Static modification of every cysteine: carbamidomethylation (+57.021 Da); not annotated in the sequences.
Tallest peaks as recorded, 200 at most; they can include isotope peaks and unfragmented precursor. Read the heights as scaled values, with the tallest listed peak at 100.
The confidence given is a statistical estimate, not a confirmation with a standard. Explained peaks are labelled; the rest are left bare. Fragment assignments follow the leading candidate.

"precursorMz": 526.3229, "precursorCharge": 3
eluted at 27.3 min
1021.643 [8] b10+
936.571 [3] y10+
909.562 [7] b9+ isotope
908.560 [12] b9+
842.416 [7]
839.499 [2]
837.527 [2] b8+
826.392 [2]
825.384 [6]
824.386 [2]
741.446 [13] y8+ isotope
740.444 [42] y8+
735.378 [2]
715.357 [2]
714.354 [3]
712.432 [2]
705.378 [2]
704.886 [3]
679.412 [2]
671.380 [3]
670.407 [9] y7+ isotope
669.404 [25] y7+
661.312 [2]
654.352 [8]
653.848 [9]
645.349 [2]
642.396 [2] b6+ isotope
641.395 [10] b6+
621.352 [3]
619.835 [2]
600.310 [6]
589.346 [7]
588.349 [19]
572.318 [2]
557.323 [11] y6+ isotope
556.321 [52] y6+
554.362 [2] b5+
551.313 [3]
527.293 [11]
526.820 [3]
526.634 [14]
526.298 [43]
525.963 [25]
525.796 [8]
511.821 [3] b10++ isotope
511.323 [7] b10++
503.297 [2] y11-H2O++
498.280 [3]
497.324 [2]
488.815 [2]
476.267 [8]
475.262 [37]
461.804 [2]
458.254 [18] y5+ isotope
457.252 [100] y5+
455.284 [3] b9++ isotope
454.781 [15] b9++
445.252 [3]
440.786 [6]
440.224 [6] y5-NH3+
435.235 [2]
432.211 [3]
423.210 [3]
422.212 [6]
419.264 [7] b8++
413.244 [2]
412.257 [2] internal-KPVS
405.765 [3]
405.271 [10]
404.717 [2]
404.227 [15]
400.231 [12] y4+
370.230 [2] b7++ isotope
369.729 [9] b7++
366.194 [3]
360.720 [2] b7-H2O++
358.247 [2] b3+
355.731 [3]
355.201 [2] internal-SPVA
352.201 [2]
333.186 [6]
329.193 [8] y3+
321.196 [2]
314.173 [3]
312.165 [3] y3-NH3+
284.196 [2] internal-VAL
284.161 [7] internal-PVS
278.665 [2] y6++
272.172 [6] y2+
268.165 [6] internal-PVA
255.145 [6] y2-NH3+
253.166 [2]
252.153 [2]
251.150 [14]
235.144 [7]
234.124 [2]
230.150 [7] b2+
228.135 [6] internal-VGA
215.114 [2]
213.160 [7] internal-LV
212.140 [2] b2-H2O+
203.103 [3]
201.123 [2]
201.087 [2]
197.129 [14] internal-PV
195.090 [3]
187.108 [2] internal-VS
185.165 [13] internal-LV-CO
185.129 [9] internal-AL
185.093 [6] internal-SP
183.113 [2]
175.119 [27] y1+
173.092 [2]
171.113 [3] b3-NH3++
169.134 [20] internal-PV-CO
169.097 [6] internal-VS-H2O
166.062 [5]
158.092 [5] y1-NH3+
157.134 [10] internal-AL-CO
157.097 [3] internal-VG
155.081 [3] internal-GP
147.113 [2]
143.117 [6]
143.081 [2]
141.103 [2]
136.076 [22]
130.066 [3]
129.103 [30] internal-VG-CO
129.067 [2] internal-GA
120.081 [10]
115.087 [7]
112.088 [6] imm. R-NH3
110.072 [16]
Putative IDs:
  TKKPVSPVALVGAGPR | 0.99
PTMs: none; Calculated monoisotopic mass: 1575.9461 Da; Explained intensity: 58%; Backbone bonds with an ion: 13 of 15; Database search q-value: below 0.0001; Source protein: Uroporphyrin-III C-methyltransferase (hemD, Q0RS15); Location: 6-21; Species: Frankia alni; Observed mass: 1575.947 Da
Probable second peptide in the scan: IHTTFNQM[Oxidation]IAATGR [z=3] - 251.150 = b2+, 333.186 = y3+, 352.201 = b3+, 404.227 = y4+, 475.262 = y5+, 588.349 = y6+, 714.354 = b6+, 735.378 = y7+, 842.416 = b7+

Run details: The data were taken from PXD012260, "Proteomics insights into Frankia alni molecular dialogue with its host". Sample: Frankia alni ACN14a. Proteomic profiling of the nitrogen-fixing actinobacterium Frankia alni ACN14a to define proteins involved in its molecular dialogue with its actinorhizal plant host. Proteins briefly run into SDS-PAGE, excised as a single band, trypsin-digested; peptides analysed by nanoLC-MS/MS on a Q Exactive HF. The sample: strain: ACN14a. Digested with trypsin.